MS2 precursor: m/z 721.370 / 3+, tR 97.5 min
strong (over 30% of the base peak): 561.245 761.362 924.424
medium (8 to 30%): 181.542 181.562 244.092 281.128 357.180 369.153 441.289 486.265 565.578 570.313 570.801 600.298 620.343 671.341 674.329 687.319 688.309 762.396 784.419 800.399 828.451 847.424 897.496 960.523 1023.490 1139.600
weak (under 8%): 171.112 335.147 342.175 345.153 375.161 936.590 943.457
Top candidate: VAEGSVQIINQVYSIPEC[Carbamidomethyl]R (prob. 0.99)
Mods: carbamidomethylation on C18 | Backbone bonds with an ion: 11 of 18 | Species: Mus musculus | Stretches of unproven order: V1-A2, E3-G4, S5-Q7, N10-Q11, P16-E17, C18-R19
Assigned peaks:
* 171.112 = b2+
* 281.128 = y4++
* 335.147 = y2+
* 342.175 = int(NQV)
* 357.180 = b4+
* 561.245 = y4+
* 671.341 = b7+
* 674.329 = y5+
* 761.362 = y6+
* 784.419 = b8+
* 897.496 = b9+
* 924.424 = y7+
* 1023.490 = y8+
* 1139.600 = b11+

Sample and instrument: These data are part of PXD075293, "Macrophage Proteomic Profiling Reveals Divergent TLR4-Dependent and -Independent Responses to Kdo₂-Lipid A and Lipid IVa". Biological source: Mus musculus. Immortalized mouse bone-marrow-derived macrophages were stimulated with hexa-acylated Kdo2-lipid A or tetra-acylated lipid IVa extracellularly, by transfection, or by Pam3CSK4 priming followed by transfection (non-canonical inflammasome stimulation), and profiled by label-free proteomics. These runs are a pilot comparing acyloxyacyl hydrolase (AOAH) knockout and wild-type macrophages under double stimulation with Kdo2-lipid A. The sample: strain: immortalized bone-marrow-derived macrophages (iBMDM); material: cells; genotype: wild type; treatment: Pam3CSK4 priming then transfected Kdo2-lipid A (double stimulation); time: 6 h priming then 24 h transfection. The digestion used trypsin. Instrument used: LTQ Orbitrap Elite. Fragmentation used: HCD.